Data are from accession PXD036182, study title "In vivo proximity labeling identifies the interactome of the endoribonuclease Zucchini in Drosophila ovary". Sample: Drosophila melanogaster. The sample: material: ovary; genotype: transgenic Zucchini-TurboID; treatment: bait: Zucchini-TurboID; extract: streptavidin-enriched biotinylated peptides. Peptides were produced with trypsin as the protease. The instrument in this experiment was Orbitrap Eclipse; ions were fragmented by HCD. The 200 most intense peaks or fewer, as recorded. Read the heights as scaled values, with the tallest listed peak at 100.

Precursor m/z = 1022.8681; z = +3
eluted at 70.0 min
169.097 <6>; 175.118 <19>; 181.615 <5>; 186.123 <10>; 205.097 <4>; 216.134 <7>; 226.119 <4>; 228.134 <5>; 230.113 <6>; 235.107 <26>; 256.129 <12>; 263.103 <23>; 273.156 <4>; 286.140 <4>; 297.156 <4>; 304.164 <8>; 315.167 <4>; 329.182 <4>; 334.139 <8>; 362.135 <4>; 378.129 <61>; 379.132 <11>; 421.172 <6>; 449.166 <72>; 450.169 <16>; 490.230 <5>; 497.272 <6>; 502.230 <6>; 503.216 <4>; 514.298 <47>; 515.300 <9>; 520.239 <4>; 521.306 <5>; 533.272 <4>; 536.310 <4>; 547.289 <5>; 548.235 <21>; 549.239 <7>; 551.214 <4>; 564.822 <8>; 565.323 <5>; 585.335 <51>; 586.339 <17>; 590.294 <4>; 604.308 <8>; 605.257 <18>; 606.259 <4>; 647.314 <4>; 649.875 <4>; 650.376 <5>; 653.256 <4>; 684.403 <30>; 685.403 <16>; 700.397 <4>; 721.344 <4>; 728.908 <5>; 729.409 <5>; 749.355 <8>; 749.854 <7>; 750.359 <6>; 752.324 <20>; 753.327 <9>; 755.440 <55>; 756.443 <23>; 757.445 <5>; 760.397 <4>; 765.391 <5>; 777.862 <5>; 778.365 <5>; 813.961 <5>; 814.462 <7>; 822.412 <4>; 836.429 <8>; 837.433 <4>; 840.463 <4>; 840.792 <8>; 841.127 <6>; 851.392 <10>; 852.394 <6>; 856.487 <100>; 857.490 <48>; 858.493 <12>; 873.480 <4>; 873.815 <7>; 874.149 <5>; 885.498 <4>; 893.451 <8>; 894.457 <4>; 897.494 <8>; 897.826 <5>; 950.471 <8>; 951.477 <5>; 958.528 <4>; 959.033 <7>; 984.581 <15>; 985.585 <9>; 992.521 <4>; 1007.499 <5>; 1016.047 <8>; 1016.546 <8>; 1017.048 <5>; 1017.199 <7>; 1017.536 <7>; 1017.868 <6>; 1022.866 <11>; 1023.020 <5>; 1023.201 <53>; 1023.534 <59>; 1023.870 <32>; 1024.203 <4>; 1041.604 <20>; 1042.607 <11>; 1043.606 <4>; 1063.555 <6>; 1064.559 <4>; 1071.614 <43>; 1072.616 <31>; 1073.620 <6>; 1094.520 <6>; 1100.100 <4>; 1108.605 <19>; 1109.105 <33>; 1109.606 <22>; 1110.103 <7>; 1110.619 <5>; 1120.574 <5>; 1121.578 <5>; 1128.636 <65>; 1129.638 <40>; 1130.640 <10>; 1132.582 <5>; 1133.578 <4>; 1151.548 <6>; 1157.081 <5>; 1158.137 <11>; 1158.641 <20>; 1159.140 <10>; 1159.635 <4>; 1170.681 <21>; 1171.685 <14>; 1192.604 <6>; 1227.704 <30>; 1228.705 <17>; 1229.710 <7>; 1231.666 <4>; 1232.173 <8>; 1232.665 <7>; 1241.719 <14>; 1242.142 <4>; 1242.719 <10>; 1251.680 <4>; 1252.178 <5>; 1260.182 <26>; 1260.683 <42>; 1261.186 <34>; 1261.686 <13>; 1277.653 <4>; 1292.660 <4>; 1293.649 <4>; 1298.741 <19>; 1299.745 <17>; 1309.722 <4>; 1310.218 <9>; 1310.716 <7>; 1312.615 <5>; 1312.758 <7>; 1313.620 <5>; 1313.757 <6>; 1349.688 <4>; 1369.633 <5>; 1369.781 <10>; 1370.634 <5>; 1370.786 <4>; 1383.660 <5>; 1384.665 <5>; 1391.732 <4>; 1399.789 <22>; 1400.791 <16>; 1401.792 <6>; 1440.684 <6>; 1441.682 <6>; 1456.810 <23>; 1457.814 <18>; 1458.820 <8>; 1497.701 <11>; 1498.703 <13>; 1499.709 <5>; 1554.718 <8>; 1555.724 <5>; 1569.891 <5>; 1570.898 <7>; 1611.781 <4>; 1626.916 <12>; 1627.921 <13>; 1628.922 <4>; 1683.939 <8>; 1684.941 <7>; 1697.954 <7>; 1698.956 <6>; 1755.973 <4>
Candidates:
* DFDAVGFVK(+57.02)DFAAGGISAAVSKTAVAPIER | 40%
* DFDAVGFVKDFAAGGISAAVSK(+57.02)TAVAPIER | 30%
* none of these | 30%
Observed mass: 3065.582 Da
Ions assigned (top candidate):
175.118: y1+
304.164: y2+
514.298: y4+
585.335: y5+
684.403: y6+
755.440: y7+
856.487: y8+
984.581: y9+
1071.614: y10+
536.310: y10++
1170.681: y11+
1241.719: y12+
1312.758: y13+
1399.789: y14+
700.397: y14++
1569.891: y16+
1626.916: y17+
813.961: y17++
1697.954: y18+
958.528: y20++
1016.047: y21++
1108.605: y22++
1158.137: y23++
1231.666: y24++
1260.182: y25++
1309.722: y26++
263.103: b2+
378.129: b3+
449.166: b4+
548.235: b5+
605.257: b6+
752.324: b7+
851.392: b8+
1369.633: b12+
1440.684: b13+
1497.701: b14+
749.355: b14++
1554.718: b15+
777.862: b15++
497.272: y4-NH3+
1100.100: y22-NH3++
1251.680: y25-NH3++
235.107: a2+
421.172: a4+
520.239: a5+
1017.199: prec-NH3+++
1022.866: prec+++
169.097: internal-AP
205.097: internal-GF
216.134: internal-SK
228.134: internal-AVG
230.113: internal-SAA
286.140: internal-DAV
315.167: internal-GGIS
329.182: internal-GISA
334.139: internal-FDA
547.289: internal-FVK(+57.02)D
379.132: b3+ isotope
450.169: b4+ isotope
515.300: y4+ isotope
549.239: b5+ isotope
586.339: y5+ isotope
606.259: b6+ isotope
685.403: y6+ isotope
749.854: b14++ isotope
750.359: b14++ 2nd isotope
753.327: b7+ isotope
756.443: y7+ isotope
757.445: y7+ 2nd isotope
778.365: b15++ isotope
814.462: y17++ isotope
852.394: b8+ isotope
857.490: y8+ isotope
858.493: y8+ 2nd isotope
959.033: y20++ isotope
985.585: y9+ isotope
1016.546: y21++ isotope
1017.048: y21++ 2nd isotope
1017.536: prec-NH3+++ isotope
1017.868: prec-NH3+++ 2nd isotope
1072.616: y10+ isotope
1073.620: y10+ 2nd isotope
1109.105: y22++ isotope
1109.606: y22++ 2nd isotope
1110.103: y22++ 3rd isotope
1158.641: y23++ isotope
1159.140: y23++ 2nd isotope
1159.635: y23++ 3rd isotope
1171.685: y11+ isotope
1232.173: y24++ isotope
1232.665: y24++ 2nd isotope
1242.719: y12+ isotope
1252.178: y25-NH3++ isotope
1260.683: y25++ isotope
1261.186: y25++ 2nd isotope
1261.686: y25++ 3rd isotope
1310.218: y26++ isotope
1310.716: y26++ 2nd isotope
1313.757: y13+ isotope
1370.634: b12+ isotope
1400.791: y14+ isotope
1401.792: y14+ 2nd isotope
1441.682: b13+ isotope
1498.703: b14+ isotope
1499.709: b14+ 2nd isotope
1555.724: b15+ isotope
1570.898: y16+ isotope
1627.921: y17+ isotope
1628.922: y17+ 2nd isotope
1698.956: y18+ isotope